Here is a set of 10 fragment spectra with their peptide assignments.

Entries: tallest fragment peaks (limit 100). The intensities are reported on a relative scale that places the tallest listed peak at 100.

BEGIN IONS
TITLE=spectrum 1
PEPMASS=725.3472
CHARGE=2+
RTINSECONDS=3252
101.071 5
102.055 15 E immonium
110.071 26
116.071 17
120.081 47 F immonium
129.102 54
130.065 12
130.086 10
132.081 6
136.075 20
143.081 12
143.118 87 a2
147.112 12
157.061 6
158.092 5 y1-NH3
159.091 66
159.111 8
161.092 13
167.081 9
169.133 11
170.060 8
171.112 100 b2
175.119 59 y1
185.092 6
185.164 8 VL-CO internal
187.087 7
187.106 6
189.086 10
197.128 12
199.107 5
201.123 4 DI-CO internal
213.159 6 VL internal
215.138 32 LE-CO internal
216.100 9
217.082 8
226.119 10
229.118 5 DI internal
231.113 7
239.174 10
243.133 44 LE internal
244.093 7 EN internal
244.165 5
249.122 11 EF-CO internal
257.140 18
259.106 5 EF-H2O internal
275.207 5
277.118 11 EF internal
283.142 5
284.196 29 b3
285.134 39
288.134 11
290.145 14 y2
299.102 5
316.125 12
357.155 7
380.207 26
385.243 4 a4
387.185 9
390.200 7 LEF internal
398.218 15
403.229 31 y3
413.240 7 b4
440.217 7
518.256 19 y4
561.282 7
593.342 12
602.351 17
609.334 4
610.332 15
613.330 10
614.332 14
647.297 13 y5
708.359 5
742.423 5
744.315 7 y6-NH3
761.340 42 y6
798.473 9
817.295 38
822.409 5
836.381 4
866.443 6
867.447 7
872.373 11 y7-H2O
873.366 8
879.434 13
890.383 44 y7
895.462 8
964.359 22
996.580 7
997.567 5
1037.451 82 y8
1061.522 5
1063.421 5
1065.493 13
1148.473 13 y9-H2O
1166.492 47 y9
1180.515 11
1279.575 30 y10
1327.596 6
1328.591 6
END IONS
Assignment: AVLEFENEDIDR
Estimated probability: 0.99
Source protein: Replication factor C subunit 1 (Gnf1, P35600)

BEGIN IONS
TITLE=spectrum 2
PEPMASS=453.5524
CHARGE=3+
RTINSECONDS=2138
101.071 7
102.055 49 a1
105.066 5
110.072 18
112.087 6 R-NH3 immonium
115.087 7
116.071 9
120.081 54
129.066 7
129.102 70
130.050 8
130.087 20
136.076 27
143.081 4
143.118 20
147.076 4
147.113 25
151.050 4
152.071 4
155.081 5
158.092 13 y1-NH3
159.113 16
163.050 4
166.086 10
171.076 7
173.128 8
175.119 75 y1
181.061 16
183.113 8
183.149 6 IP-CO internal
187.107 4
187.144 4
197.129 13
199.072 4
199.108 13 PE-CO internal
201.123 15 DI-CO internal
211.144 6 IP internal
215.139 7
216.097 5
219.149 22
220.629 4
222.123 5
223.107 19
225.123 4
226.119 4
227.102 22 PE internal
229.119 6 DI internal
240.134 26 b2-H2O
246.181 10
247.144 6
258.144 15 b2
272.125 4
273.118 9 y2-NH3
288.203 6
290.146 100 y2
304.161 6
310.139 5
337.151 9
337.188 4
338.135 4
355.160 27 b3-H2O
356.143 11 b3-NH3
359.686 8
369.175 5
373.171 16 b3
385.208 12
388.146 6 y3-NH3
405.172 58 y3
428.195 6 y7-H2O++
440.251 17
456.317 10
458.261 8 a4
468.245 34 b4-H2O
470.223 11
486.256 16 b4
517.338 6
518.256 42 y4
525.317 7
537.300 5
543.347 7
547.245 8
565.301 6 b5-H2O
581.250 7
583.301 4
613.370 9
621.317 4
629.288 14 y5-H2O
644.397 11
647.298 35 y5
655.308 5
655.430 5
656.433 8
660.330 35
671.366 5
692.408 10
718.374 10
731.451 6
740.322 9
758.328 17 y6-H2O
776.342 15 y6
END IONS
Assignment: EKDIPEELDDR
Estimated probability: 0.99
Source protein: Pre-mRNA-splicing factor Slu7 (Slu7, Q9VAQ7)

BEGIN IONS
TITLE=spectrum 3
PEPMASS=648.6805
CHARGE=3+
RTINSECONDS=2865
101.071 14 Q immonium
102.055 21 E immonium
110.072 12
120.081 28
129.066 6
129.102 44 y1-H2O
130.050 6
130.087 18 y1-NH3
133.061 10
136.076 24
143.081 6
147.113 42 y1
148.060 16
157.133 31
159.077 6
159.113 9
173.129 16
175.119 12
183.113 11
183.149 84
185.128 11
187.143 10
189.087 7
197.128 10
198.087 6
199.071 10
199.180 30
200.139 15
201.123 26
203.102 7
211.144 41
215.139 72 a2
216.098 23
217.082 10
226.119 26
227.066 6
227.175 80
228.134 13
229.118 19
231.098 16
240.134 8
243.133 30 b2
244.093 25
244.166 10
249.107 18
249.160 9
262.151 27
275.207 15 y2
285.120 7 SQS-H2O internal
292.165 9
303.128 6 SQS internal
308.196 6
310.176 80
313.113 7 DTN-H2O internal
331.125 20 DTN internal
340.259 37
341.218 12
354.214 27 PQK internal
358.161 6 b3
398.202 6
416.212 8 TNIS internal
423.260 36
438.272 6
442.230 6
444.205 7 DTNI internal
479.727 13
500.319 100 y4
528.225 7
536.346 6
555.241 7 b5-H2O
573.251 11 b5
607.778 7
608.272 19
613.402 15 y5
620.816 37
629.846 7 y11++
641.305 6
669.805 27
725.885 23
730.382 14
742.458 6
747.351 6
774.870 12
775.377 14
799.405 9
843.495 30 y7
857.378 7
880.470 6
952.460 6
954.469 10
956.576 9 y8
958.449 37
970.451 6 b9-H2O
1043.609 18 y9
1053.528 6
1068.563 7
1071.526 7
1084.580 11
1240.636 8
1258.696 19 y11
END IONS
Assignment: LEDTNISQSITEIPQKK
Estimated probability: 0.99
Source protein: Mediator of RNA polymerase II transcription subunit 26 (MED26, Q9V4F9)

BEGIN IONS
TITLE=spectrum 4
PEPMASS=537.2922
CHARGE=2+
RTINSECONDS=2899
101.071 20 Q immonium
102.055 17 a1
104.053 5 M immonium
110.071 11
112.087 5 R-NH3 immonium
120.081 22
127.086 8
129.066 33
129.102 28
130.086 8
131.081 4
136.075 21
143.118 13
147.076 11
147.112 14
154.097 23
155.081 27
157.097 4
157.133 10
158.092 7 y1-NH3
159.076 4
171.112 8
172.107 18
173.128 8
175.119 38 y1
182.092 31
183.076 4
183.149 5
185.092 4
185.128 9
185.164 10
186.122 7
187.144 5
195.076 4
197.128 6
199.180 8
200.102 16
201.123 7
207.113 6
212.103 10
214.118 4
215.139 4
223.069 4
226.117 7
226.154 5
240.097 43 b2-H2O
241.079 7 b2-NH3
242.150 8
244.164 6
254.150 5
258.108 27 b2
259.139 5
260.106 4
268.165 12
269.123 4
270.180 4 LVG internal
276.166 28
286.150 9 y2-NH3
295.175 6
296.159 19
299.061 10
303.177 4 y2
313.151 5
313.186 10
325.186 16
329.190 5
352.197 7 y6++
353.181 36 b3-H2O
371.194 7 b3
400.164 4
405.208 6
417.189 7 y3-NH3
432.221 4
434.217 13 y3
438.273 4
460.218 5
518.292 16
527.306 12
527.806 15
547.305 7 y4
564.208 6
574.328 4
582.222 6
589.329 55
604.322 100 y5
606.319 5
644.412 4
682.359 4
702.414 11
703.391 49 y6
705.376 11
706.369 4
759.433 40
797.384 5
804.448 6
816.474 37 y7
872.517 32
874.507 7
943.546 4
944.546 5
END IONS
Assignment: EQLVGLMQR
Estimated probability: 0.99
Source protein: RNA helicase (l(2)37Cb, Q9VIZ3)

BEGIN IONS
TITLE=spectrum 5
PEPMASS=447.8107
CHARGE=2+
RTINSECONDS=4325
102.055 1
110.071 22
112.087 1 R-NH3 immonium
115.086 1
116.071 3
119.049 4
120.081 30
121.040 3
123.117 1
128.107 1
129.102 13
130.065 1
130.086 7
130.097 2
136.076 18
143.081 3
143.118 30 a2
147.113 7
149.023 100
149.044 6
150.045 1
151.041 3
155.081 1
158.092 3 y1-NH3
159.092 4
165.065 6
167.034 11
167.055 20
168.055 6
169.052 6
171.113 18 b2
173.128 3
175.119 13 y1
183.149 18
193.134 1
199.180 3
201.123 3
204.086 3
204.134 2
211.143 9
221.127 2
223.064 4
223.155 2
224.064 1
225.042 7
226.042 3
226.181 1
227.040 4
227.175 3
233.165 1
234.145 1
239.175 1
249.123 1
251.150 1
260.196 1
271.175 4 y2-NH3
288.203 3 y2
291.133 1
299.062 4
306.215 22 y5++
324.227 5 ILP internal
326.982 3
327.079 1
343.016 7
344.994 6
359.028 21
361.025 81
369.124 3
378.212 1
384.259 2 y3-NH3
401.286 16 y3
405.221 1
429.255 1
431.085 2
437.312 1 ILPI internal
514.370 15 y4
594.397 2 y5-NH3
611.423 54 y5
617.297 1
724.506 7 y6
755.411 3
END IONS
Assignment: GILPILLR
Estimated probability: 0.99

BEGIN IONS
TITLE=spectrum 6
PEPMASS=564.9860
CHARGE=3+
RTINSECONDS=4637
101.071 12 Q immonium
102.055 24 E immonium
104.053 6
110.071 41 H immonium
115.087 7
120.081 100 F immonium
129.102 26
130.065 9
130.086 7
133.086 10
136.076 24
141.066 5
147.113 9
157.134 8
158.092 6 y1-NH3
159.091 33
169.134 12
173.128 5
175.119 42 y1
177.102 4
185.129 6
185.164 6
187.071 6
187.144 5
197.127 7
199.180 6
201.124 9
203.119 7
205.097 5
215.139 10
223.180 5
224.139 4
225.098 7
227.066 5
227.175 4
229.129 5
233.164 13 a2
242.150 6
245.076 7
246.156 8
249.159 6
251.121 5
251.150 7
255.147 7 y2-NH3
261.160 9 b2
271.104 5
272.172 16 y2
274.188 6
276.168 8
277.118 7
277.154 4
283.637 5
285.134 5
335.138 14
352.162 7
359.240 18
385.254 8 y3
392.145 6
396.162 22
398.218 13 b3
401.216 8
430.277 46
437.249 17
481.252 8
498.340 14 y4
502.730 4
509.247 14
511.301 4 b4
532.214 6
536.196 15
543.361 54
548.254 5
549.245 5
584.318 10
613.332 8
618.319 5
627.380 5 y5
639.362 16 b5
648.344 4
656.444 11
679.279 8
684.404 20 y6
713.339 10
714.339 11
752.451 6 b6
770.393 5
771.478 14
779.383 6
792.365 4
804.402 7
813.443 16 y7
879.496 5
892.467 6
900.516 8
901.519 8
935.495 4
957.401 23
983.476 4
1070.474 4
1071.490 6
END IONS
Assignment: IFHLQIQEGELLPR
Estimated probability: 0.99
Source protein: LD24308p (orion, Q9W3M4)

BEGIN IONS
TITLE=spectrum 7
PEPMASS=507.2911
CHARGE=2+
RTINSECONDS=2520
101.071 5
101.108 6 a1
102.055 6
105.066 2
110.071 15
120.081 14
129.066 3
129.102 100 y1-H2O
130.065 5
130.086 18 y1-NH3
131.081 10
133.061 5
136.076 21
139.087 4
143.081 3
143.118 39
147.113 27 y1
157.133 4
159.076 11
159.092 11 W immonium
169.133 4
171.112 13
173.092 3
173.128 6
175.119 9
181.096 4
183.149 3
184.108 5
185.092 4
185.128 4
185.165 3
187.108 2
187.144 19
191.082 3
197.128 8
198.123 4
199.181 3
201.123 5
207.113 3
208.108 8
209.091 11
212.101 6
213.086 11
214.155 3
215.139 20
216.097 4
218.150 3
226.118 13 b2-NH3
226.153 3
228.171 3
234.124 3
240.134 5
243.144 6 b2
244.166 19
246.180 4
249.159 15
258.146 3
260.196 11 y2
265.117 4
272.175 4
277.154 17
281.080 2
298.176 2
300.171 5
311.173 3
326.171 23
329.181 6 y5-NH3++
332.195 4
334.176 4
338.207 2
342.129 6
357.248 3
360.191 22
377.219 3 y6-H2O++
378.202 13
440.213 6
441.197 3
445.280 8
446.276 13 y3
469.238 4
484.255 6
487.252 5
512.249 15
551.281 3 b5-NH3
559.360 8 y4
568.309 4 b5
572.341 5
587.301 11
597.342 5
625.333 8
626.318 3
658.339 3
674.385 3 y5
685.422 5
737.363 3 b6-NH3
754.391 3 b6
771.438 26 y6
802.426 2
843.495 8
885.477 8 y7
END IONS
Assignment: KNPDIWLK
Estimated probability: 0.99
Source protein: tRNA (cytosine(34)-C(5))-methyltransferase (Nsun2, Q9W4M9)

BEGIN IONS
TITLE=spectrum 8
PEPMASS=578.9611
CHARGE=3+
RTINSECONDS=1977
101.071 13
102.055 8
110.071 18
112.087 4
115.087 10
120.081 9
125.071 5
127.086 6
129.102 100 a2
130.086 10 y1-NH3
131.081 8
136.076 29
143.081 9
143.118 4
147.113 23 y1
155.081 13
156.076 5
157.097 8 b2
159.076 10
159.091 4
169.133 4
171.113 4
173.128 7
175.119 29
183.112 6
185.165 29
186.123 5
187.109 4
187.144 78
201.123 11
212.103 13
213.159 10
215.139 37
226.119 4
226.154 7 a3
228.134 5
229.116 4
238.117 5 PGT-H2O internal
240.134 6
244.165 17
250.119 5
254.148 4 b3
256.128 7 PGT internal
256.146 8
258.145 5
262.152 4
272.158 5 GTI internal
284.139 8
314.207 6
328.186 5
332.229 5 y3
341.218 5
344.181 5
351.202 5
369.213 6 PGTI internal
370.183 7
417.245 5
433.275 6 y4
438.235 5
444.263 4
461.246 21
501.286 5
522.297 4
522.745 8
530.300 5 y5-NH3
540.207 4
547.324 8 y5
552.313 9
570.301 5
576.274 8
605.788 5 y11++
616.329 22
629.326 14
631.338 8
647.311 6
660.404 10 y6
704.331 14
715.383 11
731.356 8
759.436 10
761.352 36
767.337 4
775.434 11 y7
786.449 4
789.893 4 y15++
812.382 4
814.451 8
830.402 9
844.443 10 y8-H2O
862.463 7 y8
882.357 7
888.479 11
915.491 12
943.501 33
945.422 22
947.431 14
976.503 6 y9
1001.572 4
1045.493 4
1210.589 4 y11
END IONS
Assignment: GVPGTISM(+15.99)NSDLNTGKK
Estimated probability: 0.99
Source protein: ENL/AF9-related, isoform B (ear, A0A0B4KG69)

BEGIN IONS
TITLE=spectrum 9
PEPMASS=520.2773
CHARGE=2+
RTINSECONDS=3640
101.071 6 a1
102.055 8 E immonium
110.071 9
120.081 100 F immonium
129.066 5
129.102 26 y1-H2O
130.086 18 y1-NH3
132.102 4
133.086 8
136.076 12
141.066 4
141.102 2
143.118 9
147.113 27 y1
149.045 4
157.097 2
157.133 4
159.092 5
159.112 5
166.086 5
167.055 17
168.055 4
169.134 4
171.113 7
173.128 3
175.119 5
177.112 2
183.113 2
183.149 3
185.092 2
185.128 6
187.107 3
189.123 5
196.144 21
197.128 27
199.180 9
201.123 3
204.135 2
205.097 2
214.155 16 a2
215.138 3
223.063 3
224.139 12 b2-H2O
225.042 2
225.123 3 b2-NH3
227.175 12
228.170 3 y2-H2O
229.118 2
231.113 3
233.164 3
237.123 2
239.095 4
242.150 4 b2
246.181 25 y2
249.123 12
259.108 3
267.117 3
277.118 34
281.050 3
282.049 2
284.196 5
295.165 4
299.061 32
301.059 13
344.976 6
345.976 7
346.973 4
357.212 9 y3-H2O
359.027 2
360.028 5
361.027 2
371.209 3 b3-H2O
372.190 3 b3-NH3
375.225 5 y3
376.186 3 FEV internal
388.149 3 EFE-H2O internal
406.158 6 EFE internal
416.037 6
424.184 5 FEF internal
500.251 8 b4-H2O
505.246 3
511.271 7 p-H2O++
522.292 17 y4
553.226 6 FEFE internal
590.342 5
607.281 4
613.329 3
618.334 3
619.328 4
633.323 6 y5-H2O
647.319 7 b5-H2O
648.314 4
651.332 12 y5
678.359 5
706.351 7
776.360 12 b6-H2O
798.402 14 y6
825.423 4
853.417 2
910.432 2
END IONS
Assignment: QLFEFEVK
Estimated probability: 0.99
Source protein: Protein piwi (piwi, Q9VKM1)

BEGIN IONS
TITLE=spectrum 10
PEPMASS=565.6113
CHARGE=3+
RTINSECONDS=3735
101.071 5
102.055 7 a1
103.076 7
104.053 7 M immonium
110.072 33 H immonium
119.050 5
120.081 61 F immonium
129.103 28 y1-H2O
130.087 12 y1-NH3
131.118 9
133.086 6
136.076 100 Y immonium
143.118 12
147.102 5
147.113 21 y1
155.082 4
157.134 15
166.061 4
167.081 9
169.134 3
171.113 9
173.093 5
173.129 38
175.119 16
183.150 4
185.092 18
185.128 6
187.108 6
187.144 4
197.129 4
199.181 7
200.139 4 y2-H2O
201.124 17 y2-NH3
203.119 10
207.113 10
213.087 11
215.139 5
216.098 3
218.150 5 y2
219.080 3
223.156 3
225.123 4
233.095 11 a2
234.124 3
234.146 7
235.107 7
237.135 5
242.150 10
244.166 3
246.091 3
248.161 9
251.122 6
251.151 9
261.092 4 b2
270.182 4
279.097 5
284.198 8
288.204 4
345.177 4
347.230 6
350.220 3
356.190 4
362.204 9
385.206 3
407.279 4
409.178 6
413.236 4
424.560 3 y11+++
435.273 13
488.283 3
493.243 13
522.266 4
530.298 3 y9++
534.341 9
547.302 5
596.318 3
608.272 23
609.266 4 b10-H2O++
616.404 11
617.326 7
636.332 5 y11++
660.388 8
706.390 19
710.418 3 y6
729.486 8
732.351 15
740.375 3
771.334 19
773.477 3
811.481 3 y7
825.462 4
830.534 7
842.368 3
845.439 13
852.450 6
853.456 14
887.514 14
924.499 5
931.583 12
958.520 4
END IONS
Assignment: EMYPDFTTHLELAK
Estimated probability: 0.90
Source protein: DNA-directed RNA polymerase I subunit RPA2 (Polr1B, P20028)

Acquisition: Species sampled: Drosophila melanogaster. Proteins were digested with trypsin. Instrument = Q Exactive; fragmentation = HCD.